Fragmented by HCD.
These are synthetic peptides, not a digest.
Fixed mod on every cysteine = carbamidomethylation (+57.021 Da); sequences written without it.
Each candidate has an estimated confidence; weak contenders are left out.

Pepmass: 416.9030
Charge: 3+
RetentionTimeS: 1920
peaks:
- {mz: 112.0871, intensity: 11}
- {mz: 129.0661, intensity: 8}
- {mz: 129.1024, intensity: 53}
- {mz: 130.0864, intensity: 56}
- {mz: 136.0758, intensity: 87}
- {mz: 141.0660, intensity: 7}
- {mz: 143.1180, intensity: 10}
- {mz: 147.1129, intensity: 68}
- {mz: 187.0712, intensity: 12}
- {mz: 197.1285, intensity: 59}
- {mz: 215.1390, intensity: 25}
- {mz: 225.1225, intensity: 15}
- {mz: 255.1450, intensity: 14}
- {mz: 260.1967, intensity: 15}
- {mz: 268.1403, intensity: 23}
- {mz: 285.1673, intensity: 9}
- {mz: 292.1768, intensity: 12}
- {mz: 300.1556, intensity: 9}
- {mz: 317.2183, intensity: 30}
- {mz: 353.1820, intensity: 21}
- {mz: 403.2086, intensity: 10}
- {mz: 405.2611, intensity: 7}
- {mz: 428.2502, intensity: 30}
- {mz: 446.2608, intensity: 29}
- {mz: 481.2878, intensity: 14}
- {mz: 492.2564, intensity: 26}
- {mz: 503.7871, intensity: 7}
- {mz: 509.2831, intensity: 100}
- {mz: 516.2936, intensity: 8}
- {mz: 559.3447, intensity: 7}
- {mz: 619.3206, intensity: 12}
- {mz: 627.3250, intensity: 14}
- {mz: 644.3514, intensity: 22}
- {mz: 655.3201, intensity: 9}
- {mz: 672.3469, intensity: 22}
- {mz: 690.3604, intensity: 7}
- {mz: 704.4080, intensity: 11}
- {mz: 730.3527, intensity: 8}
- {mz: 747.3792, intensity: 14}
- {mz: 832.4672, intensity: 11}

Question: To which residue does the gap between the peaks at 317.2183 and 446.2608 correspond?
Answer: Measured gap 129.0425 versus residue mass 129.0426: a match to glutamate (E).

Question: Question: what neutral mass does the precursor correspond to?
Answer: 1247.687 Da [(m/z − 1.00728) × 3].

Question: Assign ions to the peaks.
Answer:
- 147.1129: y1
- 260.1967: y2
- 317.2183: y3
- 446.2608: y4
- 559.3447: y5
- 503.7871: y8++
- 690.3604: b5
- 129.1024: y1-H2O
- 130.0864: y1-NH3
- 428.2502: y4-H2O
- 225.1225: b2-H2O
- 353.1820: b3-H2O
- 509.2831: b4-H2O
- 255.1450: b4-H2O++
- 672.3469: b5-H2O
- 215.1390: a2
- 187.0712: int(EG)
- 285.1673: int(QR)
- 300.1556: int(IEG)
- 112.0871: imm(R-NH3)
- 136.0758: imm(Y)

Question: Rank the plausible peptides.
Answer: ELQRYIEGLK
Confidence: 99%

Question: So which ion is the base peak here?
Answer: At m/z 509.2831 the ion is b4-H2O, which denotes the first 4 residues (ELQR), charge 1+ after loss of water.

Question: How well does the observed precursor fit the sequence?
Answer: The calculated m/z equals 416.9031; accordingly, the error equals -0.2 ppm.